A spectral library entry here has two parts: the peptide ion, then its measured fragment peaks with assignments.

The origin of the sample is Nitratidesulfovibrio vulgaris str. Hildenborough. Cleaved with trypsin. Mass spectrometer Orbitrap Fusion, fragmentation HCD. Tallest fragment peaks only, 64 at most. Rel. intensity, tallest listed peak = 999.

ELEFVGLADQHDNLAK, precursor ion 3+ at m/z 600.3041
• m/z 1181.594: 360 y11
• m/z 1035.486: 124
• m/z 1011.489: 460 y9
• m/z 1003.527: 186
• m/z 972.611: 70
• m/z 964.456: 167
• m/z 955.575: 370
• m/z 940.458: 285 y8
• m/z 920.535: 74
• m/z 888.444: 69
• m/z 884.533: 408
• m/z 874.485: 69
• m/z 859.530: 439
• m/z 825.427: 141 y7
• m/z 808.401: 151 y7-NH3
• m/z 794.348: 122
• m/z 770.493: 154
• m/z 731.469: 176
• m/z 714.370: 72 y13++
• m/z 697.367: 344 y6
• m/z 671.423: 729
• m/z 641.339: 245 y12++ iso1
• m/z 640.835: 233 y12++
• m/z 591.301: 676 y11++
• m/z 562.790: 158 y10++
• m/z 560.307: 196 y5
• m/z 550.792: 226
• m/z 529.350: 69
• m/z 506.248: 327 y9++
• m/z 501.237: 69 b4-H2O
• m/z 483.235: 69
• m/z 471.229: 154
• m/z 445.279: 71 y4
• m/z 416.263: 66
• m/z 354.167: 478 b3-H2O
• m/z 326.172: 124
• m/z 304.166: 134 internal FVG
• m/z 283.145: 66
• m/z 277.119: 286 internal EF
• m/z 249.125: 229 internal EF-CO
• m/z 244.110: 398
• m/z 243.135: 232 b2
• m/z 242.151: 155 internal GLA
• m/z 231.113: 160
• m/z 230.078: 239 internal DN
• m/z 225.124: 410 b2-H2O
• m/z 219.150: 311
• m/z 218.151: 295 y2
• m/z 216.114: 182
• m/z 215.140: 999 a2
• m/z 201.124: 129 y2-NH3
• m/z 197.129: 640
• m/z 175.120: 137
• m/z 173.483: 381
• m/z 173.473: 174
• m/z 171.114: 219 internal GL
• m/z 158.093: 114
• m/z 147.114: 329 y1
• m/z 143.119: 295 internal GL-CO
• m/z 132.081: 70
• m/z 130.087: 134 y1-NH3
• m/z 129.103: 240 y1-H2O
• m/z 120.081: 893 imm. F
• m/z 102.056: 361 a1
Certainty: 99%